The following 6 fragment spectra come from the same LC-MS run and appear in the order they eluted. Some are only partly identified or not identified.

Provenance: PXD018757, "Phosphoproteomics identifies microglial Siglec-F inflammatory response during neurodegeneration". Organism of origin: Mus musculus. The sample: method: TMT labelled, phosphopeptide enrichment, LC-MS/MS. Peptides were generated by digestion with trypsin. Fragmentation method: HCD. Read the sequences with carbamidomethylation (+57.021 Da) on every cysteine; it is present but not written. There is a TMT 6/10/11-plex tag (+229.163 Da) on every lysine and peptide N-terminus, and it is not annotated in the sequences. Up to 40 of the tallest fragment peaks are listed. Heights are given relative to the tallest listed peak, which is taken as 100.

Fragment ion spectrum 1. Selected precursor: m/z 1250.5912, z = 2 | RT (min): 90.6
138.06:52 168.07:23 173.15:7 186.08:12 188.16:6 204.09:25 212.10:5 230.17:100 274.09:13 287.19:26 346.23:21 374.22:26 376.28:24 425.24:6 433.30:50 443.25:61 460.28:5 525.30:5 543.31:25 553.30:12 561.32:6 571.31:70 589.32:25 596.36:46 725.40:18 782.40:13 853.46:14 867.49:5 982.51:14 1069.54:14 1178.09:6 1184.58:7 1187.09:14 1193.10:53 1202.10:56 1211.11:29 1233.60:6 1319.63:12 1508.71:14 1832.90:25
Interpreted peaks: 212.10 = int PN | 230.17 = tag ion | 287.19 = b1 | 346.23 = a2 | 374.22 = b2 | 376.28 = y1 | 433.30 = y2 | 443.25 = b3-H3PO4 | 571.31 = b4-H3PO4 | 596.36 = y3 | 725.40 = y4 | 782.40 = b6-H3PO4 | 853.46 = y5 | 982.51 = y6 | 1069.54 = y7 | 1319.63 = y9
ID: GSS(+79.97)QPNLSTSYSEQEYGK (confidence 65%) or GSSQPNLS(+79.97)TSYSEQEYGK (confidence 25%) or GSSQPNLST(+79.97)SYSEQEYGK (confidence 5%)

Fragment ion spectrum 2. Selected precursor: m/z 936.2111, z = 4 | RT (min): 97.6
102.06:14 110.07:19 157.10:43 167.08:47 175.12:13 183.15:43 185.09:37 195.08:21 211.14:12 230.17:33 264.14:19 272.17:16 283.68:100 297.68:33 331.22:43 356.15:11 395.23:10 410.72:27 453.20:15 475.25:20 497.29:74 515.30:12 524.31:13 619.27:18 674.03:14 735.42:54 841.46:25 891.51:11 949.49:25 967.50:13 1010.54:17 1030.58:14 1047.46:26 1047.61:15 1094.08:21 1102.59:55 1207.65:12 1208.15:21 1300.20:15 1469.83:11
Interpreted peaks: 102.06 = imm. E | 110.07 = imm. H | 175.12 = y1 | 230.17 = tag ion | 272.17 = y2 | 331.22 = b1 | 356.15 = int PEE | 395.23 = int PSPL | 453.20 = int PPEE | 497.29 = b3-H3PO4 | 515.30 = y10-H2O^2+ | 524.31 = y10^2+ | 735.42 = y14^2+ | 949.49 = b7-H3PO4 | 1010.54 = y20-NH3^2+ | 1030.58 = y10-NH3 | 1047.46 = b7 | 1047.61 = y10 | 1469.83 = y14
ID: TPS(+79.97)PPEEPSPLPS(+79.97)PTASPNHTLAPASPAPVRPR (confidence 20%) or TPS(+79.97)PPEEPS(+79.97)PLPSPTASPNHTLAPASPAPVRPR (confidence 20%) or TPS(+79.97)PPEEPSPLPSPTAS(+79.97)PNHTLAPASPAPVRPR (confidence 15%)

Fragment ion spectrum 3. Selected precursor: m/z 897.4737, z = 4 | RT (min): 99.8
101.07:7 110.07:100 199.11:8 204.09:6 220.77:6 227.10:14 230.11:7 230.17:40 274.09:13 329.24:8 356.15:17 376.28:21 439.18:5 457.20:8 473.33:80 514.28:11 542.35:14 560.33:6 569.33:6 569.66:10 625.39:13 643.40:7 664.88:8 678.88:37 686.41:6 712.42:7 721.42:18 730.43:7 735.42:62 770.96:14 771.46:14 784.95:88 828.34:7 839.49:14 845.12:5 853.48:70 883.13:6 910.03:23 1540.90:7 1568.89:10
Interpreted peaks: 101.07 = imm. Q | 110.07 = imm. H | 199.11 = int PE-CO | 227.10 = int PE | 230.11 = int TQ | 230.17 = tag ion | 329.24 = b1 | 356.15 = int PEE | 376.28 = y1 | 457.20 = int PEET | 473.33 = y2 | 542.35 = y3-H3PO4 | 569.33 = b14^3+ | 569.66 = b14^3+ iso1 | 643.40 = y4-H3PO4 | 678.88 = b11^2+ | 730.43 = y5-H3PO4 | 735.42 = b12^2+ | 784.95 = b13^2+ | 853.48 = b14^2+ | 910.03 = b15^2+ | 1540.90 = a13 | 1568.89 = b13
ID: VSIQSRPGSSQLVHIPEETQENISTS(+79.97)PK (confidence 90%)
PTMs: phosphorylation on S26
Chemical formula: C145[13C]8H255N40[15N]2O54P
Error: +5.9 ppm

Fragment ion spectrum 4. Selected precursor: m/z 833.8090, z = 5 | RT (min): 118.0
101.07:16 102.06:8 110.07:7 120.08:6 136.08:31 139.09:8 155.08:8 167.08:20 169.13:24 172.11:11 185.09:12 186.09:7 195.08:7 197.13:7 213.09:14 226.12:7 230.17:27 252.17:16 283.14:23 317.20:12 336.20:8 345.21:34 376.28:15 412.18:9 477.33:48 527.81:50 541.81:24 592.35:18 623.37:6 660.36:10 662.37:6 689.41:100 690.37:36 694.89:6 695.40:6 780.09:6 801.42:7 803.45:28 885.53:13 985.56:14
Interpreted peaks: 101.07 = imm. Q | 102.06 = imm. E | 120.08 = imm. F | 155.08 = int PG | 167.08 = int SP-H2O | 169.13 = int VP-CO | 185.09 = int SP | 186.09 = int GQ | 197.13 = int VP | 213.09 = int PD | 226.12 = int APG | 230.17 = tag ion | 283.14 = int PGQ | 317.20 = b1 | 336.20 = y4-H2O^2+ | 345.21 = y4^2+ | 376.28 = y1 | 412.18 = int PGQE | 477.33 = y2 | 592.35 = y3 | 662.37 = a4 | 689.41 = y4 | 690.37 = b4 | 803.45 = b5 | 885.53 = y6 | 985.56 = b7-H3PO4
ID: SPFEIIS(+79.97)PPASPPEM(+15.99)TGQRVPSAPGQES(+79.97)PVPDTK (confidence 45%) or SPFEIIS(+79.97)PPAS(+79.97)PPEM(+15.99)TGQRVPSAPGQESPVPDTK (confidence 30%) or SPFEIIS(+79.97)PPASPPEM(+15.99)TGQRVPS(+79.97)APGQESPVPDTK (confidence 5%)

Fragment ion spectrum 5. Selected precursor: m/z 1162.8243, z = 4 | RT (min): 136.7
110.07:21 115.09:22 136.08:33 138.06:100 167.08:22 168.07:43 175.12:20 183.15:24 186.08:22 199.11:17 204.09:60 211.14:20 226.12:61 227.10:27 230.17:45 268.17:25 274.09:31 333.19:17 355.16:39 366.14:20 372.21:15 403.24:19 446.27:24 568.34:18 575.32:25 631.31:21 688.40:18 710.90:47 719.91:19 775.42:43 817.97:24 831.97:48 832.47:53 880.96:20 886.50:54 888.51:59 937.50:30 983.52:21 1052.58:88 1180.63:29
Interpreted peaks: 110.07 = imm. H | 136.08 = imm. Y | 175.12 = y1 | 183.15 = int LP-CO | 199.11 = int PT | 211.14 = int LP | 226.12 = int PQ | 227.10 = int EP | 230.17 = tag ion | 268.17 = int PLG | 333.19 = y3 | 355.16 = int EPQ | 446.27 = y4 | 568.34 = b7-H3PO4^2+ | 575.32 = y5 | 631.31 = int PLGYAE | 688.40 = y6 | 710.90 = b10-H3PO4^2+ | 775.42 = b11-H3PO4^2+ | 831.97 = b12-H3PO4^2+ | 832.47 = b12-H3PO4^2+ iso1 | 880.96 = b12^2+ | 886.50 = y8 | 888.51 = b13-H3PO4^2+ | 937.50 = b13^2+ | 1052.58 = y10-H3PO4 | 1180.63 = y12-H3PO4
ID: GVHKEGS(+79.97)LGDELLPLGYAEPEPQEGASAGAPS(+79.97)PTLELASR (confidence 90%)
PTMs: phosphorylation on S7 and phosphorylation on S32
Chemical formula: C191[13C]8H319N49[15N]2O72P2
Error: +2.8 ppm

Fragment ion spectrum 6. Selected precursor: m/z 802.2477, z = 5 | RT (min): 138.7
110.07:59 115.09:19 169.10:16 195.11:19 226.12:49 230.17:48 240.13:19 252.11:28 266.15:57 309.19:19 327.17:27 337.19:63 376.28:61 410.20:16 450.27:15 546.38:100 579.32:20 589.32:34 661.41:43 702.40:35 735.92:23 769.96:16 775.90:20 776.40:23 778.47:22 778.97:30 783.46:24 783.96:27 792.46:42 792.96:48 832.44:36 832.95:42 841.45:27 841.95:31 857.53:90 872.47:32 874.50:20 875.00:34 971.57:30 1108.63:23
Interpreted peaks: 110.07 = imm. H | 169.10 = int PA | 195.11 = int PP | 226.12 = int PQ | 230.17 = tag ion | 240.13 = int PAA | 252.11 = int HN | 266.15 = int PPA | 327.17 = int PQT | 337.19 = int PPAA | 376.28 = y1 | 450.27 = int PPAAL | 546.38 = y3 | 579.32 = int PPAALE | 589.32 = b4 | 661.41 = y4 | 702.40 = b5 | 735.92 = b11-H3PO4^2+ | 775.90 = b11-H2O^2+ | 776.40 = b11-NH3^2+ | 792.46 = b12-H3PO4^2+ | 792.96 = b12-H3PO4^2+ iso1 | 832.44 = b12-H2O^2+ | 832.95 = b12-H2O^2+ iso1 | 841.45 = b12^2+ | 841.95 = b12^2+ iso1 | 857.53 = y6 | 872.47 = b7-H3PO4 | 874.50 = y14^2+ | 875.00 = y14^2+ iso1 | 971.57 = y7 | 1108.63 = y8
ID: NSSAITS(+79.97)PKGSLPPAALEPQTTVIHNPVDGIK (confidence 65%) or NSSAIT(+79.97)SPKGSLPPAALEPQTTVIHNPVDGIK (confidence 20%)